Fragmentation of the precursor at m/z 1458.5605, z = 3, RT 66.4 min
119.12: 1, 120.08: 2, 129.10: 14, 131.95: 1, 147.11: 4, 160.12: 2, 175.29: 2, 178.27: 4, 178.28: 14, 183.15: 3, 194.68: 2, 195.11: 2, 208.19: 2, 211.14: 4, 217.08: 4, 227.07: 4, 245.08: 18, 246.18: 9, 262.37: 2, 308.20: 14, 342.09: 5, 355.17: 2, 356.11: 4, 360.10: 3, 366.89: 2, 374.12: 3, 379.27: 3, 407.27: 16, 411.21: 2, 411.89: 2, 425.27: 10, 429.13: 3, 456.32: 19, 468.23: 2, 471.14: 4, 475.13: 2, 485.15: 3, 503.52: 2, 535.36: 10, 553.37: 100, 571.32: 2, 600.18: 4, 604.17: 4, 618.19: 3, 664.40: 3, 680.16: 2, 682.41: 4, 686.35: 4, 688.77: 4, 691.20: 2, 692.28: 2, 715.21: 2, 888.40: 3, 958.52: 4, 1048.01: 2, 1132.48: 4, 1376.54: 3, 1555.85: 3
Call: NAKKEDSDEDEDEEDEDDSDEDEDDEEEDEFEPPIVK
Posterior probability: 90%
Theoretical neutral mass: 4372.6430 Da; Precursor mass error: +3.8 ppm; Intensity explained: 72%; Backbone bonds with an ion: 11 of 36; Observed mass: 4372.660 Da
Peak labels: immonium F at 120.08 | y1-H2O at 129.10 | y1 at 147.11 | int. PI-CO at 183.15 | int. PP at 195.11 | int. PI at 211.14 | int. ED-CO at 217.08 | int. ED-H2O at 227.07 | int. ED at 245.08 | y2 at 246.18 | int. PPI at 308.20 | int. DED-H2O at 342.09 | int. EDE-H2O at 356.11 | int. DED at 360.10 | int. EDE at 374.12 | int. PPIV at 407.27 | y4 at 456.32 | int. DEDD at 475.13 | y5 at 553.37 | b5 at 571.32 | y6-H2O at 664.40 | y6 at 682.41 | b6 at 686.35 | b12^2 at 688.77 | b8 at 888.40 | y8 at 958.52 | b10 at 1132.48 | b12 at 1376.54

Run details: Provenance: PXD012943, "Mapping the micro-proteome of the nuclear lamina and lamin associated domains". This one is from Mus musculus. Proximity labelling (BioID with BioSITe peptide enrichment) in mouse fibroblasts maps proteins at the nuclear lamina and lamin-associated domains (LADs). Cells expressing BirA-m6A-tracer with DD-Dam-LMNB1 were grown with or without shield-1 ligand, and compared with LAP2β-BioID and BirA-m6A-tracer-only controls. Digested with trypsin. For these measurements the instrument was LTQ Orbitrap and fragmentation was done by HCD.